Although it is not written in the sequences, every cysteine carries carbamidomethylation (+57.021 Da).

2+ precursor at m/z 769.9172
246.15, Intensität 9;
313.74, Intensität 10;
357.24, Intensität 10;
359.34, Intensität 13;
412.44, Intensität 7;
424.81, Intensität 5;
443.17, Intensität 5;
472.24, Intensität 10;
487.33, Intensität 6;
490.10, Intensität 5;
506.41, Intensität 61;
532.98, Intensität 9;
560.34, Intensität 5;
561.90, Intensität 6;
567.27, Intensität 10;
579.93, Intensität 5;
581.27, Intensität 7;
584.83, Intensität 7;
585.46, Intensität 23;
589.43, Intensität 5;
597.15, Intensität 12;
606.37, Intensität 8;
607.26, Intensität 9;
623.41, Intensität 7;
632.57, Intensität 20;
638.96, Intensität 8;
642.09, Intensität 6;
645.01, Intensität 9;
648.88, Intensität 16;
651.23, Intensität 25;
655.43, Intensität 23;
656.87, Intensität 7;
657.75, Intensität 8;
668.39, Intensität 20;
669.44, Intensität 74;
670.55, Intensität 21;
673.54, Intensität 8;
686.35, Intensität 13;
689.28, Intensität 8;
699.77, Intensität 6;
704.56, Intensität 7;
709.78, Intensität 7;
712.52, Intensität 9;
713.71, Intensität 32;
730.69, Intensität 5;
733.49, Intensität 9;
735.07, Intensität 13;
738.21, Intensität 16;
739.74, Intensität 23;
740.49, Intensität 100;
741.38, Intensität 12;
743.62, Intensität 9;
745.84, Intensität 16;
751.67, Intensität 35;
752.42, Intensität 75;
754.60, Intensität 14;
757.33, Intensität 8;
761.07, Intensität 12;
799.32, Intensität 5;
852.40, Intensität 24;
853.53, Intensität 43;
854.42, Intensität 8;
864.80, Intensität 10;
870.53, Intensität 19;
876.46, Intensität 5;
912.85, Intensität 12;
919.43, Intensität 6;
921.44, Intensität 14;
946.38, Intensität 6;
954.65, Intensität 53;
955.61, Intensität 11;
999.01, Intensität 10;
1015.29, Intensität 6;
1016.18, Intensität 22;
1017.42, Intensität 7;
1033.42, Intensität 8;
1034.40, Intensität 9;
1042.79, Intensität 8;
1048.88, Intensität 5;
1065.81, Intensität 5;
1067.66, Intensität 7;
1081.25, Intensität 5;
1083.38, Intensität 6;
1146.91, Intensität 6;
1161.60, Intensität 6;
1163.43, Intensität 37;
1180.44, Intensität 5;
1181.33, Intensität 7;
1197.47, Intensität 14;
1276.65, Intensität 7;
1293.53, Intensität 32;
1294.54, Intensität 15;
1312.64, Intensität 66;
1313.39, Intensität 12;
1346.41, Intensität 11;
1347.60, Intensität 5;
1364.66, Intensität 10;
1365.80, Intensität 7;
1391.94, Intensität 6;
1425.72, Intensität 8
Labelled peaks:
- 246.15: y2
- 359.34: y3
- 506.41: y4
- 567.27: b5-H2O
- 585.46: b5
- 656.87: y11++
- 668.39: b6-H2O
- 669.44: y5
- 670.55: y5 isotope
- 686.35: b6
- 713.71: y12++
- 740.49: y6
- 741.38: y6 isotope
- 761.07: parent-H2O++
- 853.53: y7
- 854.42: y7 isotope
- 870.53: b8
- 954.65: y8
- 955.61: y8 isotope
- 1276.65: b11-NH3
- 1312.64: y11
- 1364.66: b12
- 1365.80: b12 isotope
- 1425.72: y12
Plausible peptides: {"IIDNETLAYFIAR": 0.99}
Modifications: none
Formula: C71H111N17O21
Protein match: glycine--tRNA ligase (Tb11.01.1400, Q383W5)
Taxon: Trypanosoma brucei
Neutral mass: 1537.820 Da
Residues the ladder does not order: D3-E5

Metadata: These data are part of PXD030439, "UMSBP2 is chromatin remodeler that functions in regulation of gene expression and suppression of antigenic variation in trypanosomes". This one is from Trypanosoma brucei. Cleaved with trypsin. The instrument was LTQ Orbitrap, and the fragmentation method was CID. Fragment masses are of low resolution, good to about 0.5 m/z.